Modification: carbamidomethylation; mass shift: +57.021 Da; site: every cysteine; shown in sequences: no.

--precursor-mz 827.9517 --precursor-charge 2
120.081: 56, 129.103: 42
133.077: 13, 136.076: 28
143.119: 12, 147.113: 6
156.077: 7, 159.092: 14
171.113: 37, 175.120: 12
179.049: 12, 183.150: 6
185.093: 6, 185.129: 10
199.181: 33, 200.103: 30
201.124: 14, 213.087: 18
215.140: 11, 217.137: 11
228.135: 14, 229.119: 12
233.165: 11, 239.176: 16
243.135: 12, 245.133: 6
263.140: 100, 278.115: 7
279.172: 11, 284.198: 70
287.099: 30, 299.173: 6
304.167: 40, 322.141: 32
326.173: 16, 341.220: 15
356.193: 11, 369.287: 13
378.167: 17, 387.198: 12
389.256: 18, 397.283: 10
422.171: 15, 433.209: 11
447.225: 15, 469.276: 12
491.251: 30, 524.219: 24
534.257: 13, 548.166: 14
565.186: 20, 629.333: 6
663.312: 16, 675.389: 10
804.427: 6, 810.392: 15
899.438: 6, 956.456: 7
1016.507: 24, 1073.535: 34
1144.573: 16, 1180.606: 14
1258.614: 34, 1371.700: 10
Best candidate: VALINAGPDEGKLCVV
Assignment confidence: 99%
Competing matches: nothing close
Modifications: only the fixed ones | Chemical formula: C72H123N19O23S | Monoisotopic mass: 1653.8760 Da | Precursor error: +7.8 ppm | Species: Nematostella vectensis | Cleavage: one end was not made by the enzyme
Peaks accounted for: 675.389 is y6; 804.427 is y7; 1016.507 is y9; 1073.535 is y10; 1144.573 is y11; 1258.614 is y12; 1371.700 is y13; 171.113 is b2; 284.198 is b3; 397.283 is b4; 143.119 is a2; 369.287 is a4; 299.173 is int. INA; 341.220 is int. LIN; 356.193 is int. INAG

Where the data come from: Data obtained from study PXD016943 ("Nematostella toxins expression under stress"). The biological material was derived from Nematostella vectensis. Experimental condition: material: whole polyps (3 females pooled); strain: North Carolina population; treatment: control (20 °C, normal conditions). Peptides were generated by digestion with trypsin. For these measurements the instrument was Q Exactive and fragmentation was done by HCD.